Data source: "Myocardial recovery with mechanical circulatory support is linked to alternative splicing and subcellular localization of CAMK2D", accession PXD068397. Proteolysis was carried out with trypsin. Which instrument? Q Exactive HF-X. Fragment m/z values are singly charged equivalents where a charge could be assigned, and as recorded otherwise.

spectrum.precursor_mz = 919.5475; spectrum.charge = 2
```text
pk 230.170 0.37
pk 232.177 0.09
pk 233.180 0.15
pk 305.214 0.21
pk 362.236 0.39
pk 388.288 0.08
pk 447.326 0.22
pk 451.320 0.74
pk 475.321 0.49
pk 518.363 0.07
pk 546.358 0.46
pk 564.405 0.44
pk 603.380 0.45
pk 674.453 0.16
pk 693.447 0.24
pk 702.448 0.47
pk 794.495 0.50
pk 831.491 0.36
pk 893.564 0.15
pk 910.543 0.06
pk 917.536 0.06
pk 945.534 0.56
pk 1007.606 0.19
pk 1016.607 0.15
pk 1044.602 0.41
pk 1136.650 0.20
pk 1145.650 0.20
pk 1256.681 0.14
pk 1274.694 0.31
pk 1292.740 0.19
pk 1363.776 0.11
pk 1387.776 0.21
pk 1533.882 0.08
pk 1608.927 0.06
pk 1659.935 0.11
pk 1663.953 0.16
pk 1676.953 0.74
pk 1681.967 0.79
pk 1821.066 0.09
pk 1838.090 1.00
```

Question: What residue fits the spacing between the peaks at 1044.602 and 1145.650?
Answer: Peak-to-peak difference 101.048; matches threonine (T), residue mass 101.048.

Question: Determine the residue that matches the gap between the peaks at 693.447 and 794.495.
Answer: Observed 101.048, residue mass 101.048, matched to threonine (T).

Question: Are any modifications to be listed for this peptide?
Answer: Yes. On the peptide: a TMTpro tag on the N-terminus and a TMTpro tag on K12.

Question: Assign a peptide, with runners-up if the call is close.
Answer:
#1 (+304.21)-GLAGVENVTELK(+304.21): secure

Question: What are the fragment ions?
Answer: whole tag (305.214) | b1 (362.236) | a2 (447.326) | y1 (451.320) | b2 (475.321) | a3 (518.363) | b3 (546.358) | y2 (564.405) | b4 (603.380) | a5 (674.453) | y3 (693.447) | b5 (702.448) | y4 (794.495) | b6 (831.491) | y5 (893.564) | precursor-H2O^2 (910.543) | a7 (917.536) | b7 (945.534) | y6 (1007.606) | a8 (1016.607) | b8 (1044.602) | y7 (1136.650) | b9 (1145.650) | b10-H2O (1256.681) | b10 (1274.694) | y9 (1292.740) | y10 (1363.776) | b11 (1387.776) | precursor (1838.090)

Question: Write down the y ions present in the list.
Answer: y1, y2, y3, y4, y5, y6, y7, y9 and y10.

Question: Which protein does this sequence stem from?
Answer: Glycogen phosphorylase, muscle form (PYGM, P11217), residues 18 to 29; it is shared, with other genes numbering 1.

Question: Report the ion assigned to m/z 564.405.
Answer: m/z 564.405 = y2; the last 2 residues (LK), charge 1+.

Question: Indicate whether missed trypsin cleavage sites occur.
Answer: There are none.